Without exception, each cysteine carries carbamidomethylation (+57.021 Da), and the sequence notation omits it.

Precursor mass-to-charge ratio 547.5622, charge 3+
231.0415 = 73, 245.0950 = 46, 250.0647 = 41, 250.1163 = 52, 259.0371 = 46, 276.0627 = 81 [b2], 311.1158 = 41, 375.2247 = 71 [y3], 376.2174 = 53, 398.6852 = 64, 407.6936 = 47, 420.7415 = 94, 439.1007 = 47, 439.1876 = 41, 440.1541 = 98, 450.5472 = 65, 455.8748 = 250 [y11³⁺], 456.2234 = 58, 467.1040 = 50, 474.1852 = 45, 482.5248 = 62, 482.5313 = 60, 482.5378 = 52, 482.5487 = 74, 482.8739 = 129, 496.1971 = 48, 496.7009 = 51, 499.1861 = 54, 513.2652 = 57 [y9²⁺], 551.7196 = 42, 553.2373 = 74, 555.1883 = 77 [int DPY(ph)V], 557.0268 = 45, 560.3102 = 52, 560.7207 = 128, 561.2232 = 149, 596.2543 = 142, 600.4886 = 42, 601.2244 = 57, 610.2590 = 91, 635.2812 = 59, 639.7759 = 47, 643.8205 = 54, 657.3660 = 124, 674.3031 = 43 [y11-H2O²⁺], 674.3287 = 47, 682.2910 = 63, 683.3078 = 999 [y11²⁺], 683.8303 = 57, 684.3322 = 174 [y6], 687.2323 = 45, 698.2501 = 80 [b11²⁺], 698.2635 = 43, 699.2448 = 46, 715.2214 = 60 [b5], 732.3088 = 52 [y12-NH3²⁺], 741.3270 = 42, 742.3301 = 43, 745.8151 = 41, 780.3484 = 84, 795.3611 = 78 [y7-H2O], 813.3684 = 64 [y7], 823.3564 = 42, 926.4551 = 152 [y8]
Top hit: CDPY(ph)VLEHGDEVK (0.99)
Formula: C67H102N17O27PS | Calculated mass: 1639.6589 Da | Intensity explained: 42% | Cleavages seen: 7 of 12 | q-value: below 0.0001 | Precursor neutral mass: 1639.665 Da | Residues whose order the peaks leave open: C1-D2, P3-Y4, H8-D10, V12-K13

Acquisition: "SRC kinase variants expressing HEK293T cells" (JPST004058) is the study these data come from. The sample comes from Homo sapiens. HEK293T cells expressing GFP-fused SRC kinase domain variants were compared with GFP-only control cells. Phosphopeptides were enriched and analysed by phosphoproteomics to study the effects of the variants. Recorded for this sample: strain: HEK293T; material: cell lysate; extract: TiO2 phosphopeptide enrichment. The peptides result from digestion with trypsin.